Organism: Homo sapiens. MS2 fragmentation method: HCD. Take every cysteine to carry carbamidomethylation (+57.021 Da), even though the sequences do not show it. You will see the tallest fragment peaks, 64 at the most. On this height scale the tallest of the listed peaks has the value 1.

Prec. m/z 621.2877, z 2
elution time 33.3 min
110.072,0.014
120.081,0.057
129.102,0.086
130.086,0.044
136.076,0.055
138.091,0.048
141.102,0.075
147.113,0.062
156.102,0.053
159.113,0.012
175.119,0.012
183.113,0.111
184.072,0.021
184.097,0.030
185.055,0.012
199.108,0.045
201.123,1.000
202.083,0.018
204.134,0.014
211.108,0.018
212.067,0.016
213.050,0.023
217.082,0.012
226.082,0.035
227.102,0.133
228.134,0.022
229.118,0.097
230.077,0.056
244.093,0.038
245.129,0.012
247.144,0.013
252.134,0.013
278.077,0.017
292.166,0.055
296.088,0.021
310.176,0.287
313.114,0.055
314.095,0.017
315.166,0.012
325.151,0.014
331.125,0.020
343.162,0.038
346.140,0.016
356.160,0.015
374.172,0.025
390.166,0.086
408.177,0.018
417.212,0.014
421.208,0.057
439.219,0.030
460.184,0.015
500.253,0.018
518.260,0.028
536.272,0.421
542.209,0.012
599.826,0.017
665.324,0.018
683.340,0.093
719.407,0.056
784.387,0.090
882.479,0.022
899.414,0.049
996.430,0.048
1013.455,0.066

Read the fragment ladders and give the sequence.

A precursor at m/z 621.2877 with charge 2+ means a neutral mass of 1240.561 Da.

y ladder, starting at 19.018 for water plus a proton, read from the C-terminus:
y1 147.113: +128.095 = K
y2 310.176: +163.063 = Y
y3 439.219: +129.043 = E
y4 536.272: +97.053 = P
y5 683.340: +147.068 = F
y6 784.387: +101.047 = T
y7 899.414: +115.027 = D
y8 1013.455: +114.041 = N
Going from the last y ion to the whole peptide (MH+): 228.11 = possibly D + L/I, or E + V, or M + P

b series, reading in from the N-terminus, initial value a proton (1.007):
b2 229.118: +228.111 = possibly D + L/I, or E + V, or M + P
b3 343.162: +114.044 = N

Partial sequence: [gap 228.111]NDTFPEYK.

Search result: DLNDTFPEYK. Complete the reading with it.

DL accounts for the 228.111 gap (calc. 228.111).
Whole peptide: calculated 1240.561 Da, measured 1240.561.

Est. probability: 0.99
Peaks accounted for: {"a2": 201.123, "y4": 536.272, "y2": 310.176, "internal PE": 227.102, "b2": 229.118, "y5": 683.340, "y6": 784.387, "internal PEY": 390.166, "y1-H2O": 129.102, "y8": 1013.455, "y1": 147.113, "y3-H2O": 421.208, "imm F": 120.081, "internal ND": 230.077, "imm Y": 136.076, "y2-H2O": 292.166, "internal NDT-H2O": 313.114, "y7": 899.414, "y8-NH3": 996.430, "internal PE-CO": 199.108, "y1-NH3": 130.086, "b3": 343.162, "y3": 439.219, "y4-H2O": 518.260, "internal FPE": 374.172, "internal LN": 228.134, "internal NDT": 331.125, "internal ND-CO": 202.083, "y5-H2O": 665.324, "b2-H2O": 211.108, "internal FPE-H2O": 356.160, "b3-H2O": 325.151, "a3": 315.166, "b5-NH3": 542.209, "internal DT": 217.082, "internal FP": 245.129}